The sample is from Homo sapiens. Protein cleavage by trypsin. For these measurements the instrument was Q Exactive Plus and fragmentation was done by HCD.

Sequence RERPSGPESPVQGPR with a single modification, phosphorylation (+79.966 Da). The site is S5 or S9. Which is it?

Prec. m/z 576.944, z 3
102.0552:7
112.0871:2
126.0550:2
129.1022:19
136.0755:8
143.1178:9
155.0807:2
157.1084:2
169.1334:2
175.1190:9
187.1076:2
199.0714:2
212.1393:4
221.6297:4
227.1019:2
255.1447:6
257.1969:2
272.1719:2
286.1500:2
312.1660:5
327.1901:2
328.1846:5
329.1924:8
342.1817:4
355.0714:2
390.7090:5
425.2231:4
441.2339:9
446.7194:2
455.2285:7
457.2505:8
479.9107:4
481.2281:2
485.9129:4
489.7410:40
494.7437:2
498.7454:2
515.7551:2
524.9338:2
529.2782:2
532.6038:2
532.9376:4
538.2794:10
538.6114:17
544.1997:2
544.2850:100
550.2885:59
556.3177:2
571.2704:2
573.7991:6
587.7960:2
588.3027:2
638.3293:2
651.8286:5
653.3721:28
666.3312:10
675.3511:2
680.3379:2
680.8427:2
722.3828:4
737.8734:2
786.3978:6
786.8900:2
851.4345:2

With the modification at S9, the peptide reads RERPSGPES[Phospho]PVQGPR. The evidence from b6^2 at 342.1817, b7^2 at 390.7090 and b8^2 at 455.2285 fits S9 and not S5.

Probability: 0.99
Marked peaks: precursor-H3PO4^3 544.2850, b9-H3PO4^2 489.7410, y6 653.3721, b6-NH3 666.3312, y1 175.1190, y3 329.1924, y4 457.2505, immonium E 102.0552, b8^2 455.2285, y2-NH3 255.1447, b7^2 390.7090, y3-NH3 312.1660, b12-H3PO4^2 651.8286, b3-NH3 425.2231, b3^2 221.6297, b6^2 342.1817, y14-H3PO4^2 737.8734, y8-H3PO4 851.4345, internal GP 155.0807, immonium R-NH3 112.0871, y1-H2O 157.1084, y2 272.1719, b13-H3PO4^2+i 680.8427, b13-H3PO4^2 680.3379, internal PE 227.1019, y5 556.3177, b11-H3PO4^2+i 588.3027, y6^2 327.1901, b11-H3PO4^2 587.7960, b2 286.1500, precursor-NH3^3 571.2704, b8-NH3^2 446.7194